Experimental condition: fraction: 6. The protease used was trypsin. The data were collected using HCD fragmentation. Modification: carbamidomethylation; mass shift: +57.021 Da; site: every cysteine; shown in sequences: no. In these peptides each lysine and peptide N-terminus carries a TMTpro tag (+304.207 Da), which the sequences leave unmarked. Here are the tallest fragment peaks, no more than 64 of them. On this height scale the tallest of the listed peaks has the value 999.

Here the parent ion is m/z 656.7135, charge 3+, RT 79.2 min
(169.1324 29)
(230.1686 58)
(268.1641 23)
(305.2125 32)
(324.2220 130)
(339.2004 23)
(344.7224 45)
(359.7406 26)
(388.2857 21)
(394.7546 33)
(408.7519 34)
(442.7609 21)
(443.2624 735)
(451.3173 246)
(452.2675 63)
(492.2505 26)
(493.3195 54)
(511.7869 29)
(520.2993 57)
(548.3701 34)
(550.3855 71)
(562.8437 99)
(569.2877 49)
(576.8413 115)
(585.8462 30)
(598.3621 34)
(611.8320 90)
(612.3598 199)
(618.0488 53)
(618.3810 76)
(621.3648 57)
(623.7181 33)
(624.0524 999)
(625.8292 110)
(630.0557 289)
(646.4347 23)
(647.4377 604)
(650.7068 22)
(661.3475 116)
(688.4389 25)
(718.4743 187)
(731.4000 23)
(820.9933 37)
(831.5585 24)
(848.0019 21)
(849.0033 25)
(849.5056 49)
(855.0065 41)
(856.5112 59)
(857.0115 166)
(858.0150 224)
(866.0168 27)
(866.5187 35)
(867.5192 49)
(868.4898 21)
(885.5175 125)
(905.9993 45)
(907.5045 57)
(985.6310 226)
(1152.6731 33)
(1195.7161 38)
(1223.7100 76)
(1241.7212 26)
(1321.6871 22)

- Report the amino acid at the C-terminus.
  That is lysine (K).

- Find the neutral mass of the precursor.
  The m/z less the proton mass (1.00728), all multiplied by 3, is 1967.119 Da.

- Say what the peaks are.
  268.1641 PGL internal, 305.2125 cleaved tag, 324.2220 y3 2+, 339.2004 PGLA internal, 344.7224 b3 2+, 359.7406 y4 2+, 408.7519 b4 2+, 443.2624 b5-H3PO4 2+, 451.3173 y1, 492.2505 b5 2+, 493.3195 y7 2+, 520.2993 b7-H3PO4 2+, 550.3855 y2, 569.2877 b7 2+, 576.8413 b8-H3PO4 2+, 612.3598 b9-H3PO4 2+, 624.0524 prec-H3PO4 3+, 625.8292 b8 2+, 647.4377 y3, 650.7068 prec-H2O 3+, 661.3475 b9 2+, 688.4389 b3, 718.4743 y4, 831.5585 y5, 885.5175 b5-H3PO4, 985.6310 y7, 1152.6731 b8-H3PO4, 1223.7100 b9-H3PO4, 1321.6871 b9

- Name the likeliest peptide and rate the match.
  - RLNQS[+79.9663]PGLAPVK	firm, 99%

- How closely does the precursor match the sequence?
  The theoretical value, m/z 656.7144, yields a relative error of -1.4 ppm.

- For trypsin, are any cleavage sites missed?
  1 left uncut: after R1.

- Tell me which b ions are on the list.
  b3, b4, b5, b7, b8 and b9.